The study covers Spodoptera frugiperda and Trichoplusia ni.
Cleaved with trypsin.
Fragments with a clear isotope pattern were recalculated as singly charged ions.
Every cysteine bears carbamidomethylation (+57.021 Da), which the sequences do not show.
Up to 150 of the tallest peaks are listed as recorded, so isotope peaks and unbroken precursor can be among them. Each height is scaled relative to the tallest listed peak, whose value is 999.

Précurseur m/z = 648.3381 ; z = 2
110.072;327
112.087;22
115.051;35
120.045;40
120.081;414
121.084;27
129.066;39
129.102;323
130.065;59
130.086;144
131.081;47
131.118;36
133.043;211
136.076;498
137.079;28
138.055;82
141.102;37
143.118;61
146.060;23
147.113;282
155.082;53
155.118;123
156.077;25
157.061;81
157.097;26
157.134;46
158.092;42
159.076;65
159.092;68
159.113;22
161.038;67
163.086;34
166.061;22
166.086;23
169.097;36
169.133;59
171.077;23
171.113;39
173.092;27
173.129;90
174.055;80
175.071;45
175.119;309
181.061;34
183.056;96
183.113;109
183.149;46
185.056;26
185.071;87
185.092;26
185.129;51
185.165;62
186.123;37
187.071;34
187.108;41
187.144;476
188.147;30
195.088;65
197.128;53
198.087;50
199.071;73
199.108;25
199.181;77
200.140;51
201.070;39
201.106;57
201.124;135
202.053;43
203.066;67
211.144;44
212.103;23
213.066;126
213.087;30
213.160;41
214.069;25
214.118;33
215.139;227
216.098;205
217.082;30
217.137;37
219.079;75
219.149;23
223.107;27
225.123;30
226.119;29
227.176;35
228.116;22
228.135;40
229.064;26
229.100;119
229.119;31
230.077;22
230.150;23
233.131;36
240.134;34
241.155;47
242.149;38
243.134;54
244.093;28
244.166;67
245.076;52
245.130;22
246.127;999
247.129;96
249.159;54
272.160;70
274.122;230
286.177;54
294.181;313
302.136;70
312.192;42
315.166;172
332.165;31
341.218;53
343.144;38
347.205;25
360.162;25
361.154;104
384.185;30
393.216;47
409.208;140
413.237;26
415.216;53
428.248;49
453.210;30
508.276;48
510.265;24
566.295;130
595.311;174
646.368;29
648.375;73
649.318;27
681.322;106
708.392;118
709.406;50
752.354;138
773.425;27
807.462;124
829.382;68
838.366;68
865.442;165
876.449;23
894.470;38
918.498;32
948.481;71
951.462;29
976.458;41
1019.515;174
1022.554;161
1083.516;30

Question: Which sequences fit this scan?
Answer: CLSQVLSVDFK (prob. 0.99)

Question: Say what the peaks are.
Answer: 147.113 y1, 294.181 y2, 409.208 y3, 508.276 y4, 595.311 y5, 708.392 y6, 807.462 y7, 1022.554 y9, 274.122 b2, 361.154 b3, 129.102 y1-H2O, 130.086 y1-NH3, 918.498 y8-NH3, 343.144 b3-H2O, 133.043 a1, 246.127 a2, 302.136 SVD internal, 315.166 SQV internal, 341.218 QVL internal, 415.216 LSVD internal, 428.248 LSQV internal, 120.081 immonium F, 121.084 immonium F iso1, 247.129 a2 iso1

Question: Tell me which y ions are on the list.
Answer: y1, y2, y3, y4, y5, y6, y7 and y9.

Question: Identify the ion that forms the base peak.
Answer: The m/z 246.127 peak is a2, meaning the first 2 residues (CL), charge 1+, minus CO.

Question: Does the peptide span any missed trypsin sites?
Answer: Count: 0.

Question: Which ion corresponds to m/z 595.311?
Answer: The peak at m/z 595.311 is assigned to y5, which represents the last 5 residues (SVDFK), charge 1+.